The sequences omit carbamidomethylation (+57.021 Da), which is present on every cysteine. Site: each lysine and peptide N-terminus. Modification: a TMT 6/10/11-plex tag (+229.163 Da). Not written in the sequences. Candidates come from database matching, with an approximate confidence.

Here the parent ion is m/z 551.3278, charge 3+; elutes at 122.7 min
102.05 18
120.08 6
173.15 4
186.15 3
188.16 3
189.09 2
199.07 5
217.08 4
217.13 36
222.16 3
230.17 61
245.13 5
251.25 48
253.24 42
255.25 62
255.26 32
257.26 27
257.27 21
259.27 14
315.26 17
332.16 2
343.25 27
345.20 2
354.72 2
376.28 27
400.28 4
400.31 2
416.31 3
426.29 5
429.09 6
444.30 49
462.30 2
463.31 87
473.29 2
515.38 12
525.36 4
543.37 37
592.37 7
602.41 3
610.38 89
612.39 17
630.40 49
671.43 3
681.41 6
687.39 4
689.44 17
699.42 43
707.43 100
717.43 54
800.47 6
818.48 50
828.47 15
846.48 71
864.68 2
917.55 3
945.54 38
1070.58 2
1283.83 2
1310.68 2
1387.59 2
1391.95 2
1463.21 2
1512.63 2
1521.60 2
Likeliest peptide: ITVSSEVPFSK
Confidence in the match: very strong, 99%
Other possibilities: none
Theoretical neutral mass: 1650.9598 Da; Error: +1.1 ppm; Explained intensity: 75%; Cleavages seen: 10 of 10; From protein: Large ribosomal subunit protein eL22 (A0A3Q2EI00); Protein positions: 72-82; Neutral mass: 1650.962 Da
Ions assigned: imm E 102.05, imm F 120.08, int SE-CO 189.09, int SE-H2O 199.07, int SE 217.08, int PF-CO 217.13, whole tag 230.17, int PF 245.13, a1 315.26, int PFS 332.16, b1 343.25, y1 376.28, a2 416.31, b2-H2O 426.29, b2 444.30, y2 463.31, a3 515.38, b3-H2O 525.36, b3 543.37, y3-H2O 592.37, a4 602.41, y3 610.38, b4-H2O 612.39, b4 630.40, a5 689.44, b5-H2O 699.42, y4 707.43, b5 717.43, a6 818.48, b6-H2O 828.47, b6 846.48, a7 917.55, b7 945.54

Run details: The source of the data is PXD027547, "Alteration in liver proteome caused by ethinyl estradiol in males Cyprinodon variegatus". The sample derives from Cyprinodon variegatus. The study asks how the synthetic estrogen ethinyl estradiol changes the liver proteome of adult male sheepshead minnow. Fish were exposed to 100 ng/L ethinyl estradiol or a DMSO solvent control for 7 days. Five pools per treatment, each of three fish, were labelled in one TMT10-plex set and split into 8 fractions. Sample details: run type: fraction series; material: liver; sex: male; TMT mix: 5 ethinyl estradiol 100 ng/L pools and 5 solvent control (DMSO) pools; time: 7 days exposure. The sample was digested using trypsin. The spectra were recorded on LTQ Orbitrap Elite.